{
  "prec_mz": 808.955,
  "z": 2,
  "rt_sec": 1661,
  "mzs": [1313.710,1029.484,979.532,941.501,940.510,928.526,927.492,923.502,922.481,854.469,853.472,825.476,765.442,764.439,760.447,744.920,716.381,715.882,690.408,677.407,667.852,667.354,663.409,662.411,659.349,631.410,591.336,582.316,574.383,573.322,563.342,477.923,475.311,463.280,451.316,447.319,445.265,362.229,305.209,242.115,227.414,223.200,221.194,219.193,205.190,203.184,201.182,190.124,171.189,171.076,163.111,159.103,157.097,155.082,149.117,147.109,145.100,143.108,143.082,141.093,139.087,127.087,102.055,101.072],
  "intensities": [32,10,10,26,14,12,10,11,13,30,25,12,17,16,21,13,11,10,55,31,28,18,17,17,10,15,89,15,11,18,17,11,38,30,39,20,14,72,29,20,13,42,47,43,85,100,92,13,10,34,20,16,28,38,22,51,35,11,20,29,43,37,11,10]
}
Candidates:
1) [+304.2054]-GTQVYSPEK[+304.2054] [high, 99%]
PTMs: an iTRAQ 8-plex tag on the N-terminus and an iTRAQ 8-plex tag on K9
Monoisotopic mass: 1615.9031 Da
Matched intensity: 30%
Backbone bonds with an ion: 7 of 8
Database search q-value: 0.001
Fragment annotation: imm. Q at 101.07, imm. E at 102.06, whole tag at 305.21, b1 at 362.23, b2-H2O at 445.27, y1 at 451.32, b2 at 463.28, a3 at 563.34, b3-H2O at 573.32, b3 at 591.34, a4 at 662.41, y3 at 677.41, b4 at 690.41, y4 at 764.44, a5 at 825.48, b5 at 853.47, b6-H2O at 922.48, y5 at 927.49, b6 at 940.51

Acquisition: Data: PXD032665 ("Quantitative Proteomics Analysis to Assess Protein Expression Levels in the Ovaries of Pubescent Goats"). Sample species: Capra hircus. Recorded for this sample: strain: Anhui white goat; material: ovary; itraq mix: prepubertal and pubertal ovaries. The proteins were cleaved with trypsin. What were the spectra measured on? Q Exactive HF.